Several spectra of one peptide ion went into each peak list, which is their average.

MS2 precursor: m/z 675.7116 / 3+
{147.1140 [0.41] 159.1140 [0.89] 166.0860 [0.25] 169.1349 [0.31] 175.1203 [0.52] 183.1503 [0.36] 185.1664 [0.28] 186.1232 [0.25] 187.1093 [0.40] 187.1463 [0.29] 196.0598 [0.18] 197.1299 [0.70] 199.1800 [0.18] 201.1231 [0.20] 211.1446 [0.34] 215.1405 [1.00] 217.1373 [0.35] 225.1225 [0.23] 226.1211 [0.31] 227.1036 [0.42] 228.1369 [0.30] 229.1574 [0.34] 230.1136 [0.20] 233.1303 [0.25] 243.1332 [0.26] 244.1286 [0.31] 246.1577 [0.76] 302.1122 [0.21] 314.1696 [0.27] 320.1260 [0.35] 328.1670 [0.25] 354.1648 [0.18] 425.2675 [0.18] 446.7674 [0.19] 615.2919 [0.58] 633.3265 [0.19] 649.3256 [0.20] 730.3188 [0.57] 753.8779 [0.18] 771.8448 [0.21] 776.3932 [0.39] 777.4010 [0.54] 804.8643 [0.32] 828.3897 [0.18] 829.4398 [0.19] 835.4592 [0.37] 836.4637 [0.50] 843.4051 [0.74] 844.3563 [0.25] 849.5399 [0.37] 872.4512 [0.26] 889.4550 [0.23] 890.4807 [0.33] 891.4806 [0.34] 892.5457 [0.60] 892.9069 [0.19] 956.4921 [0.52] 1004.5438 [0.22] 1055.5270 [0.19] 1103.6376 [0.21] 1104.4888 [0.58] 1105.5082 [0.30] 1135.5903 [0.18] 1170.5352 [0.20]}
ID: SVSKKPMVLVILDGYGYR (very likely)
PTMs: none; Calculated monoisotopic mass: 2024.1129 Da; Matched intensity: 20%
Peak annotations: 159.1140 a2 | 175.1203 y1 | 187.1093 b2 | 328.1670 internal PMV | 615.2919 y5 | 730.3188 y6 | 843.4051 y7 | 956.4921 y8

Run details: The sample analysed here came from Escherichia coli. The method of fragmentation was HCD.